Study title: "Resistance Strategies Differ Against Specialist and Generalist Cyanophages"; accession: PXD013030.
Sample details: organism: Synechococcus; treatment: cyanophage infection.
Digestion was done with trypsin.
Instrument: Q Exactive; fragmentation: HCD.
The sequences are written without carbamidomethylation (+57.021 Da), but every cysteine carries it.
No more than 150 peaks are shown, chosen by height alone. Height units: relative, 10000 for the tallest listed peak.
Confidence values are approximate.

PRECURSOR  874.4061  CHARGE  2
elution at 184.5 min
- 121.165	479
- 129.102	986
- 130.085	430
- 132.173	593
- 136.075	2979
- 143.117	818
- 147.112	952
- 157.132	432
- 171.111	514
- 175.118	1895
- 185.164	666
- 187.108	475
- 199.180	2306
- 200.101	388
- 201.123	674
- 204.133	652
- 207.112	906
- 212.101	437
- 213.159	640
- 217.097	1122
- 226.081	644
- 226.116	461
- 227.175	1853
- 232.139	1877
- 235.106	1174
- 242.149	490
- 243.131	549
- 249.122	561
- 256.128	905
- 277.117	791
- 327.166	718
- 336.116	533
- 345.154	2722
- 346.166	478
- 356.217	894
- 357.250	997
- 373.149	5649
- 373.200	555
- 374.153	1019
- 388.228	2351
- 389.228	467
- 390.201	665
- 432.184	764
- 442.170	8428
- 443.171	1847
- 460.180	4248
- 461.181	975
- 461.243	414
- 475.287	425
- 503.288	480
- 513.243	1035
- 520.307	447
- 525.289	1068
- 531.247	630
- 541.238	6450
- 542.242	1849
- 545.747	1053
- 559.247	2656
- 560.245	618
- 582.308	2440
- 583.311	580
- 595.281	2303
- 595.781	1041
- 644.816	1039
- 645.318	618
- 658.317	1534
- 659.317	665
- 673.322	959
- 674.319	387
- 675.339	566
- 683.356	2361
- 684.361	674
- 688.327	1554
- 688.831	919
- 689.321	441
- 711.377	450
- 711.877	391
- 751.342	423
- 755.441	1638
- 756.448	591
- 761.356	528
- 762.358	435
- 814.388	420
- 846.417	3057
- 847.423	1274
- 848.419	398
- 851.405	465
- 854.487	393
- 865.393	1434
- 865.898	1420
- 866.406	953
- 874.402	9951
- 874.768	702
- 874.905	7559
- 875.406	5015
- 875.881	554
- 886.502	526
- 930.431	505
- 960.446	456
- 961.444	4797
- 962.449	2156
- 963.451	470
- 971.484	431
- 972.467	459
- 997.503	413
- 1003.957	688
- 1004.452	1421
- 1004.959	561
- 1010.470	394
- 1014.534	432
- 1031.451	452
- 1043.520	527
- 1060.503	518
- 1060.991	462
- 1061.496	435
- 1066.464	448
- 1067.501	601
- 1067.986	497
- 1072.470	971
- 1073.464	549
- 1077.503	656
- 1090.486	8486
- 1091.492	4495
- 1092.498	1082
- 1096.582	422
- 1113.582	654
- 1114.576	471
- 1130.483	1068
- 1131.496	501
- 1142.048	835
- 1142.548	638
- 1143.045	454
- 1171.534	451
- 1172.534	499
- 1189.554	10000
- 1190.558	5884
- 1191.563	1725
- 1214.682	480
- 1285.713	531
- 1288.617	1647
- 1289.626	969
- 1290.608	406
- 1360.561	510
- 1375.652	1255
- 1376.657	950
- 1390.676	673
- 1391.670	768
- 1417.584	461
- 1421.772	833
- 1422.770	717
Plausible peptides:
1. AN[Ammonia-loss]GFSVVEDYTGHGVGR: 0.70
2. anything else: 0.30
Peak annotations: 175.118 is y1 +R, 232.139 is y2 +G, 388.228 is y4 +GV, 525.289 is y5 +H, 582.308 is y6 +G, 683.356 is y7 +T, 846.417 is y8 +Y, 961.444 is y9 +D, 1090.486 is y10 +E, 545.747 is y10++, 1189.554 is y11 +V, 595.281 is y11++, 1288.617 is y12 +V, 644.816 is y12++, 1375.652 is y13 +S, 688.327 is y13++, 226.081 is b3 +AN[Ammonia-loss]G, 373.149 is b4 +F, 460.180 is b5 +S, 559.247 is b6 +V, 658.317 is b7 +V, 1417.584 is b14, 1072.470 is y10-H2O, 1171.534 is y11-H2O, 1172.534 is y11-NH3, 442.170 is b5-H2O, 541.238 is b6-H2O, 345.154 is a4, 432.184 is a5, 865.393 is precursor-H2O++, 874.402 is precursor++, 187.108 is internal-SV, 207.112 is internal-FS-CO, 217.097 is internal-FS-H2O, 235.106 is internal-FS, 136.075 is imm Y, 374.153 is b4 isotope, 389.228 is y4 isotope, 443.171 is b5-H2O isotope, 461.181 is b5 isotope, 542.242 is b6-H2O isotope, 583.311 is y6 isotope, 595.781 is y11++ isotope, 645.318 is y12++ isotope, 659.317 is b7 isotope, 684.361 is y7 isotope, 688.831 is y13++ isotope, 847.423 is y8 isotope, 848.419 is y8 2nd isotope, 865.898 is precursor-H2O++ isotope, 866.406 is precursor-H2O++ 2nd isotope, 874.905 is precursor++ isotope, 875.406 is precursor++ 2nd isotope, 962.449 is y9 isotope, 963.451 is y9 2nd isotope, 1073.464 is y10-H2O isotope, 1091.492 is y10 isotope, 1092.498 is y10 2nd isotope, 1190.558 is y11 isotope, 1191.563 is y11 2nd isotope, 1289.626 is y12 isotope, 1376.657 is y13 isotope